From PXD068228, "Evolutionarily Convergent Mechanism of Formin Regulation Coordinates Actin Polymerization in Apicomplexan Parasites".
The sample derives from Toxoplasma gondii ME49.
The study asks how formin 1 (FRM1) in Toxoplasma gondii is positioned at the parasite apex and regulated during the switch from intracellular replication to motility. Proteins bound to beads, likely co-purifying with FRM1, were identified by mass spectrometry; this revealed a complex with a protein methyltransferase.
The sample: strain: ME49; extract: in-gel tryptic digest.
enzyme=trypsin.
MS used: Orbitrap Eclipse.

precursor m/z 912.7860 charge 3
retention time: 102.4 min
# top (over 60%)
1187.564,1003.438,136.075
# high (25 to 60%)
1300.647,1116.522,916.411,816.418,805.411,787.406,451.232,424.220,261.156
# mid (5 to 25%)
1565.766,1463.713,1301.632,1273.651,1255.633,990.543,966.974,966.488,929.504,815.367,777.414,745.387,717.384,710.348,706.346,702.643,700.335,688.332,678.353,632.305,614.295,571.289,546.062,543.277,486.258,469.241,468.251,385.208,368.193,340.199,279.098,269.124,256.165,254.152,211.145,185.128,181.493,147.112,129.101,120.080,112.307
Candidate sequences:
  AALETGYVPGGGVTYLALSTDEFYNK [99%]
Molecular formula: C125H186N28O41 | Calculated monoisotopic mass: 2735.3330 Da | Mass error: +1.1 ppm | Explained intensity: 77% | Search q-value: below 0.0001 | Source protein: Chaperonin cpn60, putative (TGME49_240600, A0A125YM67) | Organism: Toxoplasma gondii | Precursor neutral mass: 2735.336 Da | Order not fixed by the main ion series: A1-L3, P9-T14
Assigned peaks: y(1) +K = 147.112, y(2) +N = 261.156, y(3) +Y = 424.220, y(4) +F = 571.289, y(5) +E = 700.335, y(6) +D = 815.367, y(7) +T = 916.411, y(8) +S = 1003.438, y(9) +L = 1116.522, y(10) +A = 1187.564, y(11) +L = 1300.647, y(12) +Y = 1463.713, y(18)^2 = 966.488, b(3) +AAL = 256.165, b(4) +E = 385.208, b(5) +T = 486.258, b(6) +G = 543.277, b(7) +Y = 706.346, b(8) +V = 805.411, b(14) = 1273.651, y(1)-H2O = 129.101, b(5)-H2O = 468.251, b(7)-H2O = 688.332, b(8)-H2O = 787.406, b(14)-H2O = 1255.633, a(7) = 678.353, a(8) = 777.414, int AL = 185.128, int VPG = 254.152, int PGGG = 269.124, int PGGGV = 368.193, int PGGGVT = 469.241, F immonium = 120.080, Y immonium = 136.075